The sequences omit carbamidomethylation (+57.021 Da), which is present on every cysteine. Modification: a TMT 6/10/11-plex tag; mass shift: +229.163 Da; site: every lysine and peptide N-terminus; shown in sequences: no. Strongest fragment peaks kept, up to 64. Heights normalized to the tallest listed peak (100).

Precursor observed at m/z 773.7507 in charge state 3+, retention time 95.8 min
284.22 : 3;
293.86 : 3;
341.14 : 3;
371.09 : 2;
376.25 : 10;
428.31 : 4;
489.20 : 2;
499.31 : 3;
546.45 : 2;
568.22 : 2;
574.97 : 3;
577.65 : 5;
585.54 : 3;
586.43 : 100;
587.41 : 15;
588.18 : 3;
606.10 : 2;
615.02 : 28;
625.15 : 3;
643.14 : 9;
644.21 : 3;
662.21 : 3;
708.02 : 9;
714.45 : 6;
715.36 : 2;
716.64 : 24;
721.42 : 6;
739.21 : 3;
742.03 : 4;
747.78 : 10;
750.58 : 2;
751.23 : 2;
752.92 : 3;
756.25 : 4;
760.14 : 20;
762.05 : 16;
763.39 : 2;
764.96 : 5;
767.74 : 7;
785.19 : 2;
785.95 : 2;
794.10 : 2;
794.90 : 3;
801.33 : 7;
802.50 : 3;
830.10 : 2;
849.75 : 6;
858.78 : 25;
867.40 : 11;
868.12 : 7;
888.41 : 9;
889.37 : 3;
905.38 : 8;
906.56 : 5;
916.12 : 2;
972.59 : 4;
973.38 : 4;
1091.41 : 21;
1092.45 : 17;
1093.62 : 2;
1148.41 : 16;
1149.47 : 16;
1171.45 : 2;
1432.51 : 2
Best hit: VVAYNEWGPGESSQPIK [0.99]
Elemental formula: C100[13C]8H165N23[15N]2O31
Error: -0.4 ppm
Intensity explained: 69%
Bonds covered: 12 of 16
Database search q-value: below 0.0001
Taxon: Mus musculus
Measured neutral mass: 2318.230 Da
Order taken from the database: V1-V2, N5-E6, P9-E11
Labelled peaks:
- 376.25: y1
- 428.31: b2
- 489.20: y2
- 499.31: b3
- 568.22: y3-H2O
- 574.97: b8++
- 586.43: y3 or y9++
- 615.02: y10++
- 643.14: b10-H2O++ or b10-NH3++
- 662.21: b4
- 708.02: y11++
- 714.45: y4
- 715.36: y4 M+1
- 716.64: b11++
- 760.14: b12++
- 801.33: y5
- 802.50: y5 M+1
- 858.78: b14-H2O++ or b14-NH3++
- 867.40: b14++
- 888.41: y6
- 889.37: y6 M+1
- 905.38: b6
- 906.56: b6 M+1
- 916.12: b15++
- 972.59: b16++
- 1091.41: b7
- 1092.45: b7 M+1
- 1148.41: b8
- 1171.45: y9

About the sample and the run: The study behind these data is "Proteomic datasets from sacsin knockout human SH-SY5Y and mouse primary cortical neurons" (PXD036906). Taxonomy: Mus musculus. Proteins were proteolysed with trypsin. Which fragmentation method? CID. Fragments were measured at unit resolution, so match them within 0.5 m/z.